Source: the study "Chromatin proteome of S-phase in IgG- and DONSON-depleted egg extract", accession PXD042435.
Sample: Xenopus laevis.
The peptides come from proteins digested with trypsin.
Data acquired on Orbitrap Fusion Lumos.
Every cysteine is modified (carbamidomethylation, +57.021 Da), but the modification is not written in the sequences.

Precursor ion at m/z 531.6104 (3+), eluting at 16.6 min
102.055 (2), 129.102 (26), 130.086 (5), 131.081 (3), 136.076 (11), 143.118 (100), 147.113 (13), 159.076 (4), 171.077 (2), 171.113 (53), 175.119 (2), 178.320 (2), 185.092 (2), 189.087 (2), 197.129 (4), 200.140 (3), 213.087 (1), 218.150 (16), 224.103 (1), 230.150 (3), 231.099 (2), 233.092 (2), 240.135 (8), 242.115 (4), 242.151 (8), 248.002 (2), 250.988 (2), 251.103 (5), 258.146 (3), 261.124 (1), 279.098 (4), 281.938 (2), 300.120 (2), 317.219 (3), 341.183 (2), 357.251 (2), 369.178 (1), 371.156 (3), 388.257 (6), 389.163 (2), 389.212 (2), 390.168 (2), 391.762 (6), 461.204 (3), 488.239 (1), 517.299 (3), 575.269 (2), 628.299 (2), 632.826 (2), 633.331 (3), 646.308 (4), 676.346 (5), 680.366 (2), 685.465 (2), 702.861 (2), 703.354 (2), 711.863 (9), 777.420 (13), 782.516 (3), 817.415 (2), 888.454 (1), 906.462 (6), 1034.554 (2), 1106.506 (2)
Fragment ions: 147.11: y1; 218.15: y2; 317.22: y3; 388.26: y4; 517.30: y5; 680.37: y6; 777.42: y7; 389.21: y7^2; 906.46: y8; 1034.55: y9; 632.83: y11^2; 676.35: y12^2; 711.86: y13^2; 171.11: b2; 242.15: b3; 129.10: y1-H2O; 130.09: y1-NH3; 200.14: y2-H2O; 888.45: y8-H2O; 702.86: y13-H2O^2; 703.35: y13-NH3^2; 143.12: a2; 131.08: internal AS-CO; 159.08: internal AS; 171.08: internal ST-H2O; 189.09: internal ST; 213.09: internal TE-H2O; 230.15: internal EK-CO; 231.10: internal TE; 240.14: internal EK-H2O; 258.15: internal EK; 261.12: internal PY; 390.17: internal EPY; 461.20: internal PYEA; 488.24: internal TEKE; 102.06: E immonium; 136.08: Y immonium; 633.33: y11^2 iso1
Call: GLASTEKEPYEAVAK (high)
Modified residues: none
Calculated monoisotopic mass: 1591.8094 Da
Explained intensity: 84%
Backbone bonds with an ion: 12 of 14
Neutral mass: 1591.809 Da
Residues whose order the peaks leave open: G1-L2, T5-E6